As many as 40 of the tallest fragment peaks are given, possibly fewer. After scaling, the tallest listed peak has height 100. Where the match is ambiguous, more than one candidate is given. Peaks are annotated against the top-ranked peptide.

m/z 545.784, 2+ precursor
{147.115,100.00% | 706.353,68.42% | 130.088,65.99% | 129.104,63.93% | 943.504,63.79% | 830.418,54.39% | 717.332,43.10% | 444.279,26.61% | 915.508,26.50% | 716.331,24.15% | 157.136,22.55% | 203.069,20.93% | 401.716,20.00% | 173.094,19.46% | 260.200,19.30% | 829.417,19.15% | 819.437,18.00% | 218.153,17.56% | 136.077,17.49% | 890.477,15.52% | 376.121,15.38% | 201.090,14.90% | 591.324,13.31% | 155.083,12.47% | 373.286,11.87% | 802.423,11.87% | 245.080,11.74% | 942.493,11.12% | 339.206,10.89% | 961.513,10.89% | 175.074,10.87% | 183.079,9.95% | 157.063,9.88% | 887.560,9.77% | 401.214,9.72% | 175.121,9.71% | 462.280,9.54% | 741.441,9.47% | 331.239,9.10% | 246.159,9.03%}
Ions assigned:
* 147.115 = y1 +K
* 218.153 = y2 +A
* 331.239 = y3 +I
* 462.280 = y4 +M
* 591.324 = y5 +E
* 706.353 = y6 +D
* 819.437 = y7 +I
* 890.477 = y8 +A
* 961.513 = y9 +A
* 201.090 = b2 +EA
* 129.104 = y1-H2O
* 130.088 = y1-NH3
* 401.214 = y7-H2O++
* 943.504 = y9-H2O
* 183.079 = b2-H2O
* 173.094 = a2
* 245.080 = DE internal
* 376.121 = DEM internal
Candidate: EAAIDEMIAK
Certainty: 99%
Lower-ranked matches: -
Modified residues: none
Calculated monoisotopic mass: 1089.5376 Da
Explained intensity: 57%
Bonds covered: 9 of 9
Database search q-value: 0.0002
Source protein: Fructose-specific PTS transporter subunit EIIC (RAK27_05935, A0AAW9K4L0)
Protein positions: 22-31
Organism: Carnobacterium maltaromaticum
Observed mass: 1089.553 Da
Residues whose order the peaks leave open: none

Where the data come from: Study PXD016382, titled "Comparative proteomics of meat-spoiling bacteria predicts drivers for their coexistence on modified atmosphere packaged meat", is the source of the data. Conditions of this sample: material: bacterial cells; medium: meat simulation medium; time: exponential growth phase. Peptides were generated by digestion with trypsin. The fragmentation method was HCD, and the measurements were made on Q Exactive HF-X.